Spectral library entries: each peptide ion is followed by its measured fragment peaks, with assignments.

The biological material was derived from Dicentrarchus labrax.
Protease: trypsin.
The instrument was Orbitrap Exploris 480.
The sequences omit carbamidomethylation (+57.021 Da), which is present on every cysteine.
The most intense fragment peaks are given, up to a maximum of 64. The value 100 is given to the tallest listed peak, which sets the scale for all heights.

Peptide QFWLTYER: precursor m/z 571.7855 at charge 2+
120.081:100[immonium F] 129.102:28
130.086:11 133.043:8
136.076:27[immonium Y] 141.066:6
143.118:11 147.113:18
157.097:12 159.076:28
159.092:64[immonium W] 175.119:26[y1]
183.149:12 187.071:32
187.088:9 191.118:15
215.140:6[int(LT)] 219.114:9
219.149:16 226.155:17
230.129:32 231.112:23
233.128:6 235.119:9
235.143:6 248.140:26[a2]
251.151:4 258.126:19[b2-H2O]
260.197:10 272.176:5
276.134:11[b2] 286.141:4
287.138:5[y2-NH3] 304.164:5[y2]
322.187:7 326.172:6
444.201:5[b3-H2O] 445.187:13[b3-NH3]
467.224:16[y3] 484.792:7
500.705:5 522.244:6
557.259:5 562.780:28[p-H2O²⁺]
563.775:5 568.273:62[y4]
581.379:6 589.781:7
677.835:6 678.339:6
681.356:55[y5] 686.843:12
694.459:5 727.373:5
736.376:7 757.403:5
758.362:7 831.533:7
850.415:6[y6-NH3] 867.437:73[y6]
921.417:6 968.589:6
978.561:5 1014.507:9[y7]
Estimated probability: 99%